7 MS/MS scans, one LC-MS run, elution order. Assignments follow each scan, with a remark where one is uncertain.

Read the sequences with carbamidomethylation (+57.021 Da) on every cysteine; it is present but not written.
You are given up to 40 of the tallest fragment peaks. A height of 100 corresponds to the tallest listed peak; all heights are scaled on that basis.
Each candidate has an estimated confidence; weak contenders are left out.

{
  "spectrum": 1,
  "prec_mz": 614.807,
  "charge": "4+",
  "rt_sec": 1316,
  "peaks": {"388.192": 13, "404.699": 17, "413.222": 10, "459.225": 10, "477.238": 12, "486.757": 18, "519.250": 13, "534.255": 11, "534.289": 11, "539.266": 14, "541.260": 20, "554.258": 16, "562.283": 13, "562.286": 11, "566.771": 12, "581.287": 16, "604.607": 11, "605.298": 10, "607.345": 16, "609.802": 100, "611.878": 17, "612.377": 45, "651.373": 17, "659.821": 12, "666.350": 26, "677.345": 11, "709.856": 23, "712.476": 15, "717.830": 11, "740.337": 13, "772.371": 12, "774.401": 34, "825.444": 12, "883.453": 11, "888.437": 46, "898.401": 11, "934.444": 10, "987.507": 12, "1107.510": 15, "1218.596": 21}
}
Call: NITVHGGSSNASIGSSVNPGKEESK (highly likely)
Mods: none
Elemental formula: C100H166N32O40
Stretches of unproven order: N1-A11, G20-K25
Fragment ions:
541.26  int PGKEE
554.26  b12-H2O++
581.29  y11++
605.30  b6-NH3
609.80  y12++
666.35  y13++
677.35  y6
709.86  y14++
774.40  y7
888.44  y8
987.51  y9
1107.51  b12-H2O
1218.60  y12

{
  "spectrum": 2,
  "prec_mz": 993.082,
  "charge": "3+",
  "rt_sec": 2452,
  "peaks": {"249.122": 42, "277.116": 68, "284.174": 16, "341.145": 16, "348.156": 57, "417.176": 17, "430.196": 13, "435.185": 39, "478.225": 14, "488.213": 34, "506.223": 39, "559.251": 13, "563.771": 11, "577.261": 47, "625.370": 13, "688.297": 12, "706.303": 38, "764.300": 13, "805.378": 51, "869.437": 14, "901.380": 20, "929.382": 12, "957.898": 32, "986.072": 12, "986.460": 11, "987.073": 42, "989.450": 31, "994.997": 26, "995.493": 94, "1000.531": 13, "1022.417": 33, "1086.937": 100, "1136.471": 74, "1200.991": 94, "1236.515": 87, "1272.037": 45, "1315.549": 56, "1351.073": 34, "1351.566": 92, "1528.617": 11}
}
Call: FEASAAEVEEGENEDEDQEEDVIEHK (almost certain)
Mods: none
Elemental formula: C122H181N31O56
Stretches of unproven order: F1-E2, E12-D17, Q18-E19, E20-D21, V22-E24, H25-K26
Fragment ions:
249.12  a2
277.12  b2
284.17  y2
348.16  b3
417.18  b4-H2O
435.19  b4
488.21  b5-H2O
506.22  b5
559.25  b6-H2O
563.77  y9++
577.26  b6
625.37  y5
688.30  b7-H2O
706.30  b7
805.38  b8
869.44  y7
929.38  y15++
957.90  y16++
987.07  prec-H2O+++
1022.42  y17++
1086.94  y18++
1136.47  y19++
1200.99  y20++
1236.52  y21++
1272.04  y22++
1315.55  y23++
1351.07  y24++
1351.57  y24++ isotope

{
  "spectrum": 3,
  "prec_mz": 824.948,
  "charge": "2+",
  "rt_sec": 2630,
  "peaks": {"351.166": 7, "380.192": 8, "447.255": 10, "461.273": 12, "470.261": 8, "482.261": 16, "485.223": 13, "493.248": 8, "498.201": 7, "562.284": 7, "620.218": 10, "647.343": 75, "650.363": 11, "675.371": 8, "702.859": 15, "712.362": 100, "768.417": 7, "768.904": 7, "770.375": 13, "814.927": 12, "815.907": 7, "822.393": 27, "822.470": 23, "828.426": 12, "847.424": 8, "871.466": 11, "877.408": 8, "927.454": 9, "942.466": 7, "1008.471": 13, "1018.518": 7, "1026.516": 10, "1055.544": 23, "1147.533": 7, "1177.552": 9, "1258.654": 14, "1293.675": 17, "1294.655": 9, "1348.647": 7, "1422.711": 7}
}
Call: LLEPGLVDHIDVSNK (almost certain)
Mods: none
Elemental formula: C73H121N19O24
Stretches of unproven order: P4-L6, D8-H9, V12-K15
Fragment ions:
447.26  y4
482.26  int PGLVD
562.28  y5
647.34  y12++
675.37  y6
702.86  y13-H2O++
768.42  y14++
927.45  y8
1026.52  y9
1293.68  y12
1422.71  y13

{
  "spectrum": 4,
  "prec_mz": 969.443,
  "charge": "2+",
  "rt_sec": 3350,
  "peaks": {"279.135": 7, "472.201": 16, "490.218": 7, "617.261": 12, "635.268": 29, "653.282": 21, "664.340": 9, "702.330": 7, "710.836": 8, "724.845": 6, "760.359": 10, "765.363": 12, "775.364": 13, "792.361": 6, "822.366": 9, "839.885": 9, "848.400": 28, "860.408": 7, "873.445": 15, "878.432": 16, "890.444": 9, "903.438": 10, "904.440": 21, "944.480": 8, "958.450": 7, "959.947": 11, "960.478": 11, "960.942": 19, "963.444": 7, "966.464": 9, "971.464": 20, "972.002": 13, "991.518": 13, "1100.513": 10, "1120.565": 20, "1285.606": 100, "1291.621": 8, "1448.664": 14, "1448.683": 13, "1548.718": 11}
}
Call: TESTAYPSSFDFTDTLR (about even)
Fragment ions:
472.20  b5-H2O
490.22  b5
635.27  b6-H2O
653.28  b6
724.85  y12++
760.36  y13++
960.94  prec-NH3++
1285.61  y11
1448.66  y12

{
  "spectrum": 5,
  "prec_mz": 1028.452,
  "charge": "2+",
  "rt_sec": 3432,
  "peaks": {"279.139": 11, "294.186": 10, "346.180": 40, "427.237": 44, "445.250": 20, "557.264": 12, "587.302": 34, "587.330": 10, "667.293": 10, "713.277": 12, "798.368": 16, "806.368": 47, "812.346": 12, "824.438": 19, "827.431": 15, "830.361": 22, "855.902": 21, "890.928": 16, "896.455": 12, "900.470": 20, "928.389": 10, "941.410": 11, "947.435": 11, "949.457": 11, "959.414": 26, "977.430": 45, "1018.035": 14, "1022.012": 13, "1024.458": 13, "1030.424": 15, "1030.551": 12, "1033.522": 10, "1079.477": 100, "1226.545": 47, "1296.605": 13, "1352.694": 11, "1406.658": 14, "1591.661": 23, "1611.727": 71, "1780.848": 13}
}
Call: VTYTSDYFPELM[Oxidation]DMAEK (about even); VTYTSDYFPELMDM[Oxidation]AEK (less likely)
Localization is not certain.
Fragment ions (best match):
346.18  b3-H2O
667.29  b6
812.35  b7-H2O
830.36  b7
928.39  y15++
959.41  b8-H2O
977.43  b8
1079.48  y9
1226.55  y10
1591.66  y13

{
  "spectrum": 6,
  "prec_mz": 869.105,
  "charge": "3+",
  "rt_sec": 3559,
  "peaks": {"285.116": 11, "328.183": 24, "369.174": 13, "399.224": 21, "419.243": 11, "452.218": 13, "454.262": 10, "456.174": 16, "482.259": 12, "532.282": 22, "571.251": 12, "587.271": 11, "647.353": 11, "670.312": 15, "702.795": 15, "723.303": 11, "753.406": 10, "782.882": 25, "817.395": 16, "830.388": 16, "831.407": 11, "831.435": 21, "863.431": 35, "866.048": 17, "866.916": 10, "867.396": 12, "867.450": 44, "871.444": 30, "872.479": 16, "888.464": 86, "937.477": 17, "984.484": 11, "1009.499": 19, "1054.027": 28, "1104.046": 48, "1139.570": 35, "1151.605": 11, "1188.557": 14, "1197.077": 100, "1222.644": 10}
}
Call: VLDATSNEPWGPHGSLLADLAQASR (highly likely)
Mods: none
Elemental formula: C113H177N33O38
Stretches of unproven order: V1-L2, T5-E8, P9-L16, A18-L20, A21-R25
Fragment ions:
328.18  b3
399.22  b4
482.26  b5-H2O
532.28  y5
830.39  b8
831.41  b16++
831.44  y8
863.43  prec-NH3+++
888.46  y17++
1104.05  y21++
1139.57  y22++
1188.56  y23-NH3++
1197.08  y23++

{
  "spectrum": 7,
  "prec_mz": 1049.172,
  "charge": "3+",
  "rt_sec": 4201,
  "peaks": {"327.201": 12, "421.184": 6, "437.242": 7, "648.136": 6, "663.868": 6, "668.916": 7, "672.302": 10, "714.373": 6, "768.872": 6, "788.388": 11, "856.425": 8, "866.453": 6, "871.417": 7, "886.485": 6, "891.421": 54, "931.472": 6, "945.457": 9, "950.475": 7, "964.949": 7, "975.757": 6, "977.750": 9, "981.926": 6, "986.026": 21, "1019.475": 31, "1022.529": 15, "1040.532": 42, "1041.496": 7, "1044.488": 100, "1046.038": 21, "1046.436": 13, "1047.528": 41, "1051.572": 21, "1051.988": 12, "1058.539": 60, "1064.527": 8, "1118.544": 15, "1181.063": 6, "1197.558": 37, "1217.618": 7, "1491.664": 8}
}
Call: SSSEPLSVASLPPIEGDMMVVQPDVNDGFK (about even)
Fragment ions:
327.20  int VVQ
437.24  int PPIE
891.42  y8
945.46  b10
1019.48  y9
1040.53  b11-H2O
1044.49  y19++
1058.54  b11
1118.54  y10
1217.62  y11

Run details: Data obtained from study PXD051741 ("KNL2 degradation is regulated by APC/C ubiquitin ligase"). Source species: Arabidopsis thaliana. Recorded for this sample: extract: IgG bead affinity purification, in-gel tryptic digest. The protease used was trypsin. The peptides were measured on maXis.